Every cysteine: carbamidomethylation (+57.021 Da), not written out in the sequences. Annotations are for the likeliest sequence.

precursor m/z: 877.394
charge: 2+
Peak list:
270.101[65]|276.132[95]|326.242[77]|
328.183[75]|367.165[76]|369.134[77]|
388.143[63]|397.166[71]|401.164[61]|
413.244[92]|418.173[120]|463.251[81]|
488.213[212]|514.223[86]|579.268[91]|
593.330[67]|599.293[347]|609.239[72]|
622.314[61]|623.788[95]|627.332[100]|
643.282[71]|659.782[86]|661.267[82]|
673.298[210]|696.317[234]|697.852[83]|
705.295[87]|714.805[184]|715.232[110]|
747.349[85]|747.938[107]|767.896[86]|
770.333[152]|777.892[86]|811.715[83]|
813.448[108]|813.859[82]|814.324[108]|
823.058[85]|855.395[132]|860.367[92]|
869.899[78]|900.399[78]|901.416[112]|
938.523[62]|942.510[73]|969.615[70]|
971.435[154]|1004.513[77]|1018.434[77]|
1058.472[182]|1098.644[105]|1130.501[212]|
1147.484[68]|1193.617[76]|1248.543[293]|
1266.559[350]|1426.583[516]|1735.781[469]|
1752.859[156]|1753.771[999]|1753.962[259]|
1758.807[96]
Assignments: 1753.771 precursor, 1426.583 y(11), 1266.559 y(10), 599.293 y(4), 1248.543 y(10)-H2O, 696.317 b(6), 488.213 b(4), 1058.472 y(8), 971.435 y(7), 705.295 y(11)-NH3 2+, 900.399 y(6), 369.134 CHA internal, 328.183 b(3), 397.166 VCH internal
Sequence: EVVCHASAWDFYNR
Conf.: 0.90
Molecular formula: C78H108N22O23S
Backbone bonds with an ion: 6 of 13
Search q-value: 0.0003
Protein match: Angiotensin-converting enzyme (Ace, P09470)
Precursor neutral mass: 1752.773 Da

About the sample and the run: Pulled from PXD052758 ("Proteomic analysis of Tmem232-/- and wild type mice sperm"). Species of origin: Mus musculus. The sample: material: sperm from caudal epididymis; time: 8 weeks old; multiplexed genotypes: Tmem232 knockout and wild type. The protease here was trypsin. The experiment used timsTOF Pro as its mass spectrometer. Fragments with a clear isotope pattern were recalculated as singly charged ions.